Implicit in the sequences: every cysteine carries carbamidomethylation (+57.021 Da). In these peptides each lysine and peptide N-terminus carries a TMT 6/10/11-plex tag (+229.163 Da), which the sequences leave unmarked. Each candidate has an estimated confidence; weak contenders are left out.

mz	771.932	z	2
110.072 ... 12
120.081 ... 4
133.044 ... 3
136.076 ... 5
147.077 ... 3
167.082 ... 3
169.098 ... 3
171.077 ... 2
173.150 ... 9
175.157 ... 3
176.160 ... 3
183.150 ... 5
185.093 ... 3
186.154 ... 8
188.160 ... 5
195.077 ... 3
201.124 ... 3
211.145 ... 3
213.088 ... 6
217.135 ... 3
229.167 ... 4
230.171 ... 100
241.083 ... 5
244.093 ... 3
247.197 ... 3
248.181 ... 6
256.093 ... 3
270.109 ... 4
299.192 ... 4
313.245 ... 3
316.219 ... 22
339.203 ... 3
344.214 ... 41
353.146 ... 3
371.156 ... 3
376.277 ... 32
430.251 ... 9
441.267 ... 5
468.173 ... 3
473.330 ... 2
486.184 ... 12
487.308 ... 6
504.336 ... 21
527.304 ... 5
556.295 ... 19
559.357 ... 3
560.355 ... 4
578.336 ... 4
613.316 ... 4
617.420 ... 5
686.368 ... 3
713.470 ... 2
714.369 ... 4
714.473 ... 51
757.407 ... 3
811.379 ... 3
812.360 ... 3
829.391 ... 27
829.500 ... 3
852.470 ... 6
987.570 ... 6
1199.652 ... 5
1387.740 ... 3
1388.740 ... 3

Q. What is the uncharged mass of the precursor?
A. 1541.849 Da, calculated as (m/z − 1.00728) × 2.

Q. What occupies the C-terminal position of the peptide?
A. Residue: lysine (K).

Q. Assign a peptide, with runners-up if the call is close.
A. NPN[+0.9840]GTDPIQK
Est. probability: 99%

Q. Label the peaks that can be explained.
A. internal PI-CO 183.15, internal PN[+0.9840]-CO 185.09, internal PI 211.15, internal PN[+0.9840] 213.09, cleaved tag 230.17, internal PN[+0.9840]G 270.11, a1 316.22, internal PIQ 339.20, b1 344.21, internal PN[+0.9840]GT 371.16, y1 376.28, b2 441.27, internal PN[+0.9840]GTD 486.18, y2-NH3 487.31, y2 504.34, b3 556.30, b4 613.32, y3 617.42, a5 686.37, b5 714.37, y4 714.47, b6-H2O 811.38, b6-NH3 812.36, b6 829.39, y5 829.50, y7 987.57, y9 1199.65